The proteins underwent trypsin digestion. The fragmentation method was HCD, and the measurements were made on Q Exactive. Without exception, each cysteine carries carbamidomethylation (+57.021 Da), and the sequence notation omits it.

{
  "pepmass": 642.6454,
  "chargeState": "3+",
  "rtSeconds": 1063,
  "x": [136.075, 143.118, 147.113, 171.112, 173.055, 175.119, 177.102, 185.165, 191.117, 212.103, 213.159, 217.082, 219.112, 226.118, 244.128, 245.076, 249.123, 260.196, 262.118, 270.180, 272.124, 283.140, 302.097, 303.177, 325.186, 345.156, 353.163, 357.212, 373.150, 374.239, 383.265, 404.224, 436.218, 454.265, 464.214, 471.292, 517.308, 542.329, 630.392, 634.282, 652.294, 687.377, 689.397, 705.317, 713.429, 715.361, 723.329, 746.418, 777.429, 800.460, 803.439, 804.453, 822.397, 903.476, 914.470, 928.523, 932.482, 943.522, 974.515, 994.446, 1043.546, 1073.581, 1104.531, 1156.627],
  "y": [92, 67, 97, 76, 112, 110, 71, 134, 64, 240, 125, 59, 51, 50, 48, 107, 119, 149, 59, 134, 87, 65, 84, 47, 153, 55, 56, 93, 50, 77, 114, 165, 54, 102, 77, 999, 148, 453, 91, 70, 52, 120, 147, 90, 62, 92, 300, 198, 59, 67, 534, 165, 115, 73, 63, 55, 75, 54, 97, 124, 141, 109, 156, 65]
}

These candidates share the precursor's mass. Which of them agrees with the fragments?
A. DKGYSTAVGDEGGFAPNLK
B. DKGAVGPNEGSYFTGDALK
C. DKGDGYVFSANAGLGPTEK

A, sequence DKGYSTAVGDEGGFAPNLK.

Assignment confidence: very strong
Fragment assignments:
136.075,imm(Y)
143.118,int AV-CO
147.113,y1+
171.112,int AV
173.055,int GD
191.117,int FA-CO
212.103,int PN
217.082,int DE-CO
219.112,int FA
226.118,b2-H2O+
244.128,b2+
245.076,int DE
260.196,y2+
262.118,int GGF
272.124,int VGD
283.140,b3-H2O+
302.097,int GDE
325.186,int PNL
353.163,b7-H2O++
357.212,y3-NH3+
374.239,y3+
436.218,a4+
454.265,y4-NH3+
464.214,b4+
471.292,y4+
542.329,y5+
634.282,b6-H2O+
652.294,b6+
689.397,y6+
705.317,b7-H2O+
723.329,b7+
746.418,y7+
803.439,y8+
822.397,b8+
914.470,y9-H2O+
932.482,y9+
994.446,b10+
1104.531,y11+